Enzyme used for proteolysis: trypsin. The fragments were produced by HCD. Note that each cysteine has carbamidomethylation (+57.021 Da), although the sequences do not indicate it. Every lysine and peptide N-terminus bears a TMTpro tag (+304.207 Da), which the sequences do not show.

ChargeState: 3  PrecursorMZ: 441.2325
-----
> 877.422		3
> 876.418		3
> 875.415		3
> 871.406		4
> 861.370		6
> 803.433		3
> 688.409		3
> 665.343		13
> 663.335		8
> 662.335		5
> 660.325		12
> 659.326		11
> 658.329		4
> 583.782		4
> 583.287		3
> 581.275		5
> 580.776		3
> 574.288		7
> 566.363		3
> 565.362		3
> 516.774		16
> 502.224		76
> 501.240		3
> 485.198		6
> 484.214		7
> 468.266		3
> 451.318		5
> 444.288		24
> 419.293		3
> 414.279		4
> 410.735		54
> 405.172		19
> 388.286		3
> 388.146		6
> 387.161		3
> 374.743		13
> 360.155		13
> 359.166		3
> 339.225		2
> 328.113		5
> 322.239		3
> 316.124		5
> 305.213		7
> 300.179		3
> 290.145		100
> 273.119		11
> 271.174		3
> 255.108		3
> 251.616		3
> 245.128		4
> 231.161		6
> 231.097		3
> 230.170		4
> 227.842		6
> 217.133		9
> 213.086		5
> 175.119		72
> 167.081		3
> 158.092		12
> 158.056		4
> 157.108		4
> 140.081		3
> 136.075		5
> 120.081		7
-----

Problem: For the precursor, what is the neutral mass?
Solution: The expression (m/z − 1.00728) × 3 evaluates to 1320.676 Da.

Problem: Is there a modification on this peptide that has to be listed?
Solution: Yes, namely deamidation on N6.

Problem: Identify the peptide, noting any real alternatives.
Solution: RPFDPN(deam)DR
Probability correct: 99%

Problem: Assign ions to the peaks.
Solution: 120.081 Imm-F, 157.108 y1-18, 158.092 y1-17, 175.119 y1, 213.086 internal-DP, 217.133 internal-PF-28, 231.161 b1^2, 245.128 internal-PF, 251.616 y4^2, 271.174 b2-17^2, 273.119 y2-17, 290.145 y2, 305.213 tag ion, 328.113 internal-DPN(deam), 360.155 internal-PFD, 387.161 y3-18, 388.146 y3-17, 405.172 y3, 410.735 b4^2, 484.214 y4-18, 485.198 y4-17, 502.224 y4, 516.774 b6^2, 574.288 b7^2, 688.409 b3-17, 803.433 b4-17, 861.370 y7

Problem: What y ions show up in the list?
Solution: y1, y2, y3, y4 and y7.

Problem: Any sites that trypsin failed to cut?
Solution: Missed cleavages: none.